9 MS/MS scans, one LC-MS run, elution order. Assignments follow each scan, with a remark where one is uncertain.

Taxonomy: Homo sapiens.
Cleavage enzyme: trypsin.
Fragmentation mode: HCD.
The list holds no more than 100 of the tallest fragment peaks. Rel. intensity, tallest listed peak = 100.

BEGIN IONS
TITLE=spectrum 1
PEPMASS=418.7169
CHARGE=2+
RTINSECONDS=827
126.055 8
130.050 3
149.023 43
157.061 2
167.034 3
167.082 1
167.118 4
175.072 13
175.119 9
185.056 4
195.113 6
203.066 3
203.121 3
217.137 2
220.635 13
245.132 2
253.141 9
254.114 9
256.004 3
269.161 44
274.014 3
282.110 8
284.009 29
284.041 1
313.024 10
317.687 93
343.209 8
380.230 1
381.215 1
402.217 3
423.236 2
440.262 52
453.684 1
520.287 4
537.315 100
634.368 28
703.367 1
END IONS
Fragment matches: y1 (175.119), y3 (343.209), y4 (440.262), y4^2 (220.635), y5 (537.315), y5^2 (269.161), y6 (634.368), y6^2 (317.687), b2 (203.066), y4-NH3 (423.236), y5-NH3 (520.287), b2-H2O (185.056), b3-H2O (282.110), a2 (175.072), internal-PP-CO (167.118), internal-PP (195.113)
Putative peptide: DSPPPPAR, probability 99%
Elemental formula: C36H57N11O12
Species: Homo sapiens

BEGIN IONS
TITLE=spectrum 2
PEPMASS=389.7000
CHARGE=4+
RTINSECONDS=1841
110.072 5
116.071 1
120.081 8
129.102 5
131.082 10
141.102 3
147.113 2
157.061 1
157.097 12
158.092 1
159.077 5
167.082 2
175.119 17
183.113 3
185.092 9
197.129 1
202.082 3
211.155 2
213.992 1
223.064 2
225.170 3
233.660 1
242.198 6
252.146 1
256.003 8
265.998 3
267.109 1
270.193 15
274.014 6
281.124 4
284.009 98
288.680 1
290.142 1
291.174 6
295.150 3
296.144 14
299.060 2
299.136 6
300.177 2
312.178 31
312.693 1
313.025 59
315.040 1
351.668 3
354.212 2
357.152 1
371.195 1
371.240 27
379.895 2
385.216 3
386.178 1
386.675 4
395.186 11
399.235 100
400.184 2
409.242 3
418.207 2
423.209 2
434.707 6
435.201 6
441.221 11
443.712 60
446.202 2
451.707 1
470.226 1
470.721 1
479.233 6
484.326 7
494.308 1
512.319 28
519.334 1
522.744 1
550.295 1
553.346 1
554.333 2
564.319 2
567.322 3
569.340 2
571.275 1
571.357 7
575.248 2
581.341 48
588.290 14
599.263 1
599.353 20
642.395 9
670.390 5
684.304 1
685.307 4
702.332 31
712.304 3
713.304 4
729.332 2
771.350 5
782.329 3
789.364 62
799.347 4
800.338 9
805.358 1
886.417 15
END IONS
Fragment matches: y1 (175.119), y2 (312.178), y3 (441.221), y4 (588.290), y5 (702.332), y5^2 (351.668), y6 (789.364), y6^2 (395.186), y7 (886.417), y7^2 (443.712), y7^3 (296.144), y1-NH3 (158.092), y2-NH3 (295.150), y3-H2O (423.209), y5-NH3 (685.307), y6-H2O (771.350), y6-H2O^2 (386.178), y6-NH3^2 (386.675), y7-H2O^2 (434.707), y7-NH3^2 (435.201), internal-PSN-H2O (281.124), internal-PSN (299.136), internal-PSNF (446.202), internal-PSNFE (575.248), internal-PSNFEH (712.304), imm(H) (110.072), imm(F) (120.081)
Putative peptide: (ac)-KIEISGPSNFEHR, probability 99%
Elemental formula: C68H106N20O22
Species: Homo sapiens

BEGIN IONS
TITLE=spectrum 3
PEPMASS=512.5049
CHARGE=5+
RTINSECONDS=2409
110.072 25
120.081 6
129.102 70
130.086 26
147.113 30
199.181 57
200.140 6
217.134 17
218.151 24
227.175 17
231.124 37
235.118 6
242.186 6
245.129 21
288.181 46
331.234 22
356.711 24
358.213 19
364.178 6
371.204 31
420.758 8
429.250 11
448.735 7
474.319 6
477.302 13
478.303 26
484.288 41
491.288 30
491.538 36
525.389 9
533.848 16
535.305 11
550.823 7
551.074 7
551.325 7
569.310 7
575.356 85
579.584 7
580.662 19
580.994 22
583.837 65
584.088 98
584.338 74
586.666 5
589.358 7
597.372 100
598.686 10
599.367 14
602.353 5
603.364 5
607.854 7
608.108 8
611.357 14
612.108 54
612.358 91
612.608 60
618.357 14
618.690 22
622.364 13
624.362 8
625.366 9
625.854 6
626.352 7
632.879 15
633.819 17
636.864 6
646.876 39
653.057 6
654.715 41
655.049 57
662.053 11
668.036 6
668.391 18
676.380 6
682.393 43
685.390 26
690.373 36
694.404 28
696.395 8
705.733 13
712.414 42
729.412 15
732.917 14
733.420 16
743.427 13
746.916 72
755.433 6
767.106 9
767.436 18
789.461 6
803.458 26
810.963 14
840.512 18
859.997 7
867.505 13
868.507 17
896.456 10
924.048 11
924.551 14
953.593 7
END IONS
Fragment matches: y1 (147.113), y2 (218.151), y3 (331.234), y4 (478.303), y5 (575.356), y5^2 (288.181), y6 (712.414), y6^2 (356.711), y7 (840.512), y7^2 (420.758), y8 (953.593), y8^2 (477.302), y9^2 (533.848), y16^3 (598.686), y17^3 (622.364), y18^3 (654.715), b2 (227.175), b5 (597.372), b11^2 (611.357), b12^2 (646.876), b13^2 (682.393), b14^2 (746.916), b15^2 (803.458), b16^2 (859.997), b17^2 (924.048), b18^3 (662.053), b19^3 (694.404), b20^3 (743.427), y1-H2O (129.102), y1-NH3 (130.086), y2-H2O (200.140), y10-H2O^2 (589.358), y11-NH3^2 (625.366), b11-H2O^2 (602.353), a2 (199.181), internal-PF-CO (217.134), internal-HP (235.118), internal-LK (242.186), internal-PF (245.129), internal-PFL (358.213), internal-VRD (371.204), internal-PFLA (429.250), internal-LVRD (484.288), imm(H) (110.072), imm(F) (120.081), y18^3 M+1 (655.049), b17^2 M+1 (924.551)
Putative peptide: LLVRDPAQRATAAELLKHPFLAK, probability 99%
Elemental formula: C117H196N34O30
Species: Homo sapiens

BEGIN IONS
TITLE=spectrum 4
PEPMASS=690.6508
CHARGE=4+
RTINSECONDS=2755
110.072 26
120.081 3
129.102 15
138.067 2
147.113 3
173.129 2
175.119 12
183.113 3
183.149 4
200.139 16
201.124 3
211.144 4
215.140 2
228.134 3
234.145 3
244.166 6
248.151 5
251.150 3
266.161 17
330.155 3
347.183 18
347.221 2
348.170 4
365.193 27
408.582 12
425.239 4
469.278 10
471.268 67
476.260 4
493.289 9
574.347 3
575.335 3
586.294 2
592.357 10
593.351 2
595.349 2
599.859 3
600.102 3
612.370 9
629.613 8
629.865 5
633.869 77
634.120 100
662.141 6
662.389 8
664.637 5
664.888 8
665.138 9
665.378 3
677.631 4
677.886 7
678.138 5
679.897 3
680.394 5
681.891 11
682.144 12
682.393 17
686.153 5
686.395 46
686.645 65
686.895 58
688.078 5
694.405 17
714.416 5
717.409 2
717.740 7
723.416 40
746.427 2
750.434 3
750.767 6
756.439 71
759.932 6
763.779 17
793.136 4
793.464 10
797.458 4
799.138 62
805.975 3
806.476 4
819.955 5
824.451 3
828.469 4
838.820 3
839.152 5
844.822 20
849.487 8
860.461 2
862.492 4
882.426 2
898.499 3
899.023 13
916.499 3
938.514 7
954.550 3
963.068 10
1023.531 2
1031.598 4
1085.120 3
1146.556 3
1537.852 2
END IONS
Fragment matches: y1 (175.119), y4 (471.268), y5 (586.294), y8 (954.550), y10^2 (612.370), y10^3 (408.582), y14^2 (828.469), y15^3 (595.349), y18^3 (694.405), y19^3 (723.416), y20^3 (756.439), y21^3 (799.138), y22^3 (844.822), y22^4 (633.869), y23^4 (662.141), b2 (228.134), b3 (365.193), b4 (493.289), b5 (592.357), b20^3 (763.779), b23^3 (862.492), y14-NH3^2 (819.955), b3-H2O (347.183), b3-NH3 (348.170), b4-NH3 (476.260), b5-H2O (574.347), b5-NH3 (575.335), b14-H2O^2 (759.932), a2 (200.139), parent-H2O^4 (686.153), parent-NH3^4 (686.395), internal-SL-CO (173.129), internal-SL-H2O (183.113), internal-SL (201.124), internal-LH (251.150), internal-HK (266.161), imm(H) (110.072), imm(F) (120.081), y22^4 M+1 (634.120), y23^4 M+1 (662.389), parent-NH3^4 M+1 (686.645), parent-NH3^4 M+2 (686.895)
Putative peptide: NLHKVSPSLKGFLDRLLVRDPAQR, probability 99%
Elemental formula: C123H207N39O33
Species: Homo sapiens

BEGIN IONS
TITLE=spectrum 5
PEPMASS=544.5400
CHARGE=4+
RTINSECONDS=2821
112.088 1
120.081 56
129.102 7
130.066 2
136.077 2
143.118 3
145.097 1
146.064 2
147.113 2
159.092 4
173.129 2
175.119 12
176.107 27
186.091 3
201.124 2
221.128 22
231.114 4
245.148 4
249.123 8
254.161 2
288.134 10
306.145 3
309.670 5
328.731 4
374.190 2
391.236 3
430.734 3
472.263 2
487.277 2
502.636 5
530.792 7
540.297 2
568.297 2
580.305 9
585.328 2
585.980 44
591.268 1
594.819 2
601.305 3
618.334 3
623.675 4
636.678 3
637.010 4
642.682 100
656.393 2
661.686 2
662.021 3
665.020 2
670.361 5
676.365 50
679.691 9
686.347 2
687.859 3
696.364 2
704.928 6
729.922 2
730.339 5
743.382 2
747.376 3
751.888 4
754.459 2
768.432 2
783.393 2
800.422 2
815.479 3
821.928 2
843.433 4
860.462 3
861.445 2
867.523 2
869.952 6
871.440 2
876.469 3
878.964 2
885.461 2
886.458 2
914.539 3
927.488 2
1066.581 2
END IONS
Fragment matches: y1 (175.119), y4^2 (245.148), y5 (618.334), y5^2 (309.670), y6 (747.376), y6^2 (374.190), y7 (860.462), y7^2 (430.734), y8^2 (487.277), y9^2 (530.792), y10^2 (594.819), y11^2 (687.859), y14^2 (878.964), b2 (249.123), b3 (306.145), y4-NH3 (472.263), y5-NH3 (601.305), y6-NH3 (730.339), y7-NH3 (843.433), y12-H2O^2 (743.382), y13-NH3^2 (821.928), y14-H2O^2 (869.952), b2-H2O (231.114), b3-H2O (288.134), a2 (221.128), imm(R-NH3) (112.088), imm(F) (120.081), imm(W) (159.092)
Putative peptide: FTGLPRQ(deam)WQSLIEESARR, probability 60% / FTGLPRQWQSLIEESARR with an M+1 precursor, probability 35%
Species: Homo sapiens

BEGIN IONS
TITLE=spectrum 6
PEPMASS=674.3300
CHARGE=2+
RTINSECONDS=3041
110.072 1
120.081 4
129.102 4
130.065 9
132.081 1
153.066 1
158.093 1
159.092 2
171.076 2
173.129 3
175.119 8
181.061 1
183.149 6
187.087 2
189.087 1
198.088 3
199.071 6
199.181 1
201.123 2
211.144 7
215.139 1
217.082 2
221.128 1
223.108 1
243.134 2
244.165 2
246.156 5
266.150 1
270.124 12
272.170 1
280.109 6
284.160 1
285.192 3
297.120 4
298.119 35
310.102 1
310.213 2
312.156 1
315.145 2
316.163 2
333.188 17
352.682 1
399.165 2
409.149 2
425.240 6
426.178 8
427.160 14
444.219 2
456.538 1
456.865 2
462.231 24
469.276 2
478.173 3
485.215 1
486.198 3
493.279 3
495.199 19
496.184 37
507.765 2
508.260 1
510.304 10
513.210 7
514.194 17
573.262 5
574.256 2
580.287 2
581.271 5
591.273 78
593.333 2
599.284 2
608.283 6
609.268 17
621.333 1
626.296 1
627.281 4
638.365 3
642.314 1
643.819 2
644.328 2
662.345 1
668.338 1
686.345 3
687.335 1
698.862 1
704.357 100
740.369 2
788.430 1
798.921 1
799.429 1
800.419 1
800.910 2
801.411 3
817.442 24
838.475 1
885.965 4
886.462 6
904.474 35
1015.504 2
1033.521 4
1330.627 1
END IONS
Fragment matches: y1 (175.119), y2 (246.156), y3 (333.188), y4 (462.231), y5 (591.273), y6 (704.357), y6^2 (352.682), y7 (817.442), y8 (904.474), y9 (1033.521), b2 (315.145), y1-NH3 (158.093), y3-NH3 (316.163), y4-H2O (444.219), y5-H2O (573.262), y6-H2O (686.345), y6-NH3 (687.335), y7-H2O (799.429), y7-NH3 (800.419), y8-H2O (886.462), y9-H2O (1015.504), y9-H2O^2 (508.260), b2-NH3 (298.119), b3-H2O (426.178), b3-NH3 (427.160), b4-H2O (513.210), b4-NH3 (514.194), b5-H2O (626.296), b5-NH3 (627.281), b6-NH3 (740.369), internal-SL-CO (173.129), internal-Q(deam)S-CO (189.087), internal-Q(deam)S-H2O (199.071), internal-SL (201.123), internal-IE-CO (215.139), internal-Q(deam)S (217.082), internal-IE (243.134), imm(W) (159.092)
Putative peptide: QWQ(deam)SLIEESAR, probability 99%
Elemental formula: C58H90N16O21
Species: Homo sapiens

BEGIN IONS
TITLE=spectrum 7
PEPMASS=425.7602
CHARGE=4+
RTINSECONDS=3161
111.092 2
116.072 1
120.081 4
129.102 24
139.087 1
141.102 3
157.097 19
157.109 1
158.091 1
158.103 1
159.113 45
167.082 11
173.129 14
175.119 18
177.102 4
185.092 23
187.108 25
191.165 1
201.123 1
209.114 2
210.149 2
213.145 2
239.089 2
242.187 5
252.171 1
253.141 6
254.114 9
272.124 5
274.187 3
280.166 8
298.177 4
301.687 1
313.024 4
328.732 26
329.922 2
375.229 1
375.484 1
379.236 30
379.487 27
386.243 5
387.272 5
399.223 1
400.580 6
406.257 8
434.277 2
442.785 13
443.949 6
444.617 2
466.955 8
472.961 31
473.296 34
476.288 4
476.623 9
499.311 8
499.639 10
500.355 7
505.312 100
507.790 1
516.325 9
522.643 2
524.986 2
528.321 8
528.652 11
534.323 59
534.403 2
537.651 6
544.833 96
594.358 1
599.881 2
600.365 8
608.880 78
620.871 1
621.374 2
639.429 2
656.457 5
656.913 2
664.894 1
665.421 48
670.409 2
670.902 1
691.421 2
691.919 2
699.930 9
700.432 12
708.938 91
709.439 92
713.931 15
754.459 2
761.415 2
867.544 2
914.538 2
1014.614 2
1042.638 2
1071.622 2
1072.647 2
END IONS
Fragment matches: y1 (175.119), y2 (274.187), y3 (387.272), y4 (500.355), y5 (656.457), y5^2 (328.732), y6^2 (386.243), y7^2 (442.785), y8^2 (516.325), y9^2 (544.833), y10^2 (608.880), y10^3 (406.257), y11^2 (665.421), y11^3 (443.949), y12^2 (708.938), y12^3 (472.961), y13^3 (505.312), y13^4 (379.236), y14^3 (534.323), b2 (187.108), b13^2 (713.931), b13^3 (476.288), y1-H2O (157.109), y1-NH3 (158.091), y5-NH3 (639.429), y6-NH3 (754.459), y7-NH3 (867.544), y7-NH3^2 (434.277), y8-NH3 (1014.614), y9-NH3 (1071.622), y10-H2O^2 (599.881), y10-NH3^2 (600.365), y11-NH3^2 (656.913), y12-H2O^2 (699.930), y12-NH3^2 (700.432), b6-H2O (594.358), b6-NH3^2 (298.177), a2 (159.113), internal-SP-CO (157.097), internal-SP-H2O (167.082), internal-SL-CO (173.129), internal-SP (185.092), internal-SL (201.123), internal-LK (242.187), internal-SPS-H2O (254.114), internal-SPS (272.124), imm(F) (120.081), internal-SP-CO M+1 (158.103), y13^4 M+1 (379.487), y12^3 M+1 (473.296), y12^2 M+1 (709.439)
Putative peptide: VSPSLKGFLDRLLVR, probability 99%
Elemental formula: C78H134N22O20
Species: Homo sapiens

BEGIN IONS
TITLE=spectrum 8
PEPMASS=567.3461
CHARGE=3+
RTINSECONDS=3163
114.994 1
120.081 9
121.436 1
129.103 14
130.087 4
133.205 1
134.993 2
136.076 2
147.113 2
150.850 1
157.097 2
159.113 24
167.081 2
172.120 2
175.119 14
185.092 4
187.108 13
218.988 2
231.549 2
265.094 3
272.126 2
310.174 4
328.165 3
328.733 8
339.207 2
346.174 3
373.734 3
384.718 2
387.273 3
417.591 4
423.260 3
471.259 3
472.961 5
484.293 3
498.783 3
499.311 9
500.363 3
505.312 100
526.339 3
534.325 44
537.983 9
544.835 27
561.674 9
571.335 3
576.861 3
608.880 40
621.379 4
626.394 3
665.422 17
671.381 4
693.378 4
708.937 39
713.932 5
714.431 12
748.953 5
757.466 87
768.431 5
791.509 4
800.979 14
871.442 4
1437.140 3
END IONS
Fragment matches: y1 (175.119), y3 (387.273), y4 (500.363), y5^2 (328.733), y9^2 (544.835), y10^2 (608.880), y11^2 (665.422), y12^2 (708.937), y12^3 (472.961), y13^2 (757.466), y13^3 (505.312), y14^2 (800.979), y14^3 (534.325), b2 (187.108), b13^2 (713.932), y13-NH3^2 (748.953), a2 (159.113), parent-NH3^3 (561.674), internal-SP-CO (157.097), internal-SP-H2O (167.081), internal-SP (185.092), internal-SPS (272.126), imm(F) (120.081)
Putative peptide: VSPSLKGFLDRLLVR, probability 99%
Elemental formula: C78H134N22O20
Species: Homo sapiens

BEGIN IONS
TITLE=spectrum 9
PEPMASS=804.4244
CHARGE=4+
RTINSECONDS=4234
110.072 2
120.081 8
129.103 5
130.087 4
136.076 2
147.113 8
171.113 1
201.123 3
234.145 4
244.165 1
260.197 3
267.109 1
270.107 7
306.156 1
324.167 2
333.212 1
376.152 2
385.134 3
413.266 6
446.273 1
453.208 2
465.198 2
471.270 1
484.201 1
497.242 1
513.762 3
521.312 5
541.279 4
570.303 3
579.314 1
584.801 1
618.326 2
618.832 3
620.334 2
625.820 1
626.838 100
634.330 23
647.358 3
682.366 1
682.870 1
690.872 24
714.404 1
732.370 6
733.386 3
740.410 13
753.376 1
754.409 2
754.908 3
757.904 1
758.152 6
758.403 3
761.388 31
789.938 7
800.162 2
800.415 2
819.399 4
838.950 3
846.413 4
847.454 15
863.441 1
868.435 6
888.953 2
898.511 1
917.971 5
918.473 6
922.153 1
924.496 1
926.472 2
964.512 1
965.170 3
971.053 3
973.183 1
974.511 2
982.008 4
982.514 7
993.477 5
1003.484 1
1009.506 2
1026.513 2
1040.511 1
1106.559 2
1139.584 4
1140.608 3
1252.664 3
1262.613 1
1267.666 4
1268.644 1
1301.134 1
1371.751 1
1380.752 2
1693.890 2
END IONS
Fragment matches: y1 (147.113), y2 (260.197), y4 (521.312), y10 (1252.664), y10^2 (626.838), y13^2 (761.388), y15^2 (868.435), y16^2 (917.971), y17^2 (974.511), y25^3 (964.512), b3 (324.167), b4 (453.208), b9 (1026.513), b9^2 (513.762), b10 (1139.584), b10^2 (570.303), b11 (1267.666), b11^2 (634.330), b12 (1380.752), b12^2 (690.872), b13^2 (740.410), b14^2 (789.938), b15 (1693.890), b15^2 (847.454), b17^2 (924.496), b18^2 (982.008), y1-H2O (129.103), y1-NH3 (130.087), y5-H2O (618.326), b3-H2O (306.156), b11-NH3^2 (625.820), b12-NH3^2 (682.366), b15-NH3^2 (838.950), parent-NH3^4 (800.162), internal-HE (267.109), internal-DPG (270.107), internal-DPGD (385.134), internal-PRSYLD (732.370), imm(H) (110.072), imm(F) (120.081), imm(Y) (136.076), b12-NH3^2 M+1 (682.870), parent-NH3^4 M+1 (800.415), y16^2 M+1 (918.473), b18^2 M+1 (982.514)
Putative peptide: VSHEQFRAALQLVVDPGDPRSYLDNFIK, probability 99%
Elemental formula: C145H224N40O43
Species: Homo sapiens